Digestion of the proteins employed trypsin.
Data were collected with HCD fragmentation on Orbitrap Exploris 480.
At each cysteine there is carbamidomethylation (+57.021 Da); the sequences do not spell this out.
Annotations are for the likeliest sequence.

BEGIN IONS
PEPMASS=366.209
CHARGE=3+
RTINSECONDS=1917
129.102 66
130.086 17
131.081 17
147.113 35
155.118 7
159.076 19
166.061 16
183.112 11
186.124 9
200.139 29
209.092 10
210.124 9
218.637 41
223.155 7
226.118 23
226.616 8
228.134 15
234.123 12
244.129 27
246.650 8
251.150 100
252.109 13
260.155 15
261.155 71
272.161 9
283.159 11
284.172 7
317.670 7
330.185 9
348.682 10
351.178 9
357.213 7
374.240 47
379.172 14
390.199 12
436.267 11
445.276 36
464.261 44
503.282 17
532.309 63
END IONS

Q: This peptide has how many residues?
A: It contains 10 residues.

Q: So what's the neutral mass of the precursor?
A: 1095.605 Da; that is (m/z − 1.00728) times 3.

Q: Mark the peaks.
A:
mz,ion
251.150,b2
261.155,y2
129.102,y1-18
532.309,y5
374.240,y3
464.261,b4
445.276,y4
147.113,y1
200.139,int. LN-28
244.129,y2-17
159.076,int. SA
131.081,y2(2+)
130.086,y1-17
228.134,int. LN
252.109,int. HN
283.159,b5(2+)
436.267,a4
351.178,int. HNV
272.161,int. SAL
223.155,a2
317.670,b6-18(2+)
357.213,y3-17

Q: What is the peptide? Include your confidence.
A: LHNVTSALNK
How sure: near certain, 99%